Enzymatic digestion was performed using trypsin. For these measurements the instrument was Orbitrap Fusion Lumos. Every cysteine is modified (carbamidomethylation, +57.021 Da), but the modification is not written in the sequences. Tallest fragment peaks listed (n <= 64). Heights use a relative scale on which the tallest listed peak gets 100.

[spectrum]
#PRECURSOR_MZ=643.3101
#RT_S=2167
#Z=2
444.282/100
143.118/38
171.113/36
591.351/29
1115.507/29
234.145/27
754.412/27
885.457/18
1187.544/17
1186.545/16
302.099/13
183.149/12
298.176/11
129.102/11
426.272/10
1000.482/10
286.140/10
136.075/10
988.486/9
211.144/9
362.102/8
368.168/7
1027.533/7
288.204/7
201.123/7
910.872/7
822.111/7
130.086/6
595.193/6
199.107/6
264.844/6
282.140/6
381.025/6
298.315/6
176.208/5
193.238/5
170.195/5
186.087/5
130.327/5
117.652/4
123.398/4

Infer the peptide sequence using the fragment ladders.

Taking the precursor at m/z 643.3101 with its charge of 2+, we get a neutral mass of 1284.606 Da.

Stepping through the y ions from the C-terminus, beginning from water plus a proton (19.018):
y2 234.145: +215.127 = perhaps K + S (order unknown)
y4 444.282: +210.137 = perhaps L/I + P (order unknown)
y5 591.351: +147.069 = F
y6 754.412: +163.061 = Y
y7 885.457: +131.045 = M
y8 1000.482: +115.025 = D
y9 1115.507: +115.025 = D
y10 1186.545: +71.038 = A
Last y ion to whole peptide (MH+): 99.07 = V

With a proton (1.007) as the starting point, the b ladder from the N-terminus reads:
b2 171.113: +170.106 = perhaps A + V, or G + L/I (order unknown)
b3 286.140: +115.027 = D

Sequence with mass gaps: VADDMYF<210.137><215.127>.

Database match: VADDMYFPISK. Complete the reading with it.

PI weighs 210.137, for the gap of 210.137.
SK weighs 215.127, for the gap of 215.127.
The whole peptide comes to 1284.606 Da, against 1284.606 measured.

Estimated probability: 99%
Labelled peaks:
  129.102 y1-18
  130.086 y1-17
  136.075 immonium Y
  143.118 a2
  171.113 b2
  183.149 int. PI-28
  201.123 int. IS
  211.144 int. PI
  234.145 y2
  286.140 b3
  298.176 int. PIS
  302.099 int. ADD
  362.102 int. DDM
  426.272 y4-18
  444.282 y4
  591.351 y5
  754.412 y6
  885.457 y7
  1000.482 y8
  1115.507 y9
  1186.545 y10
  1187.544 y10+i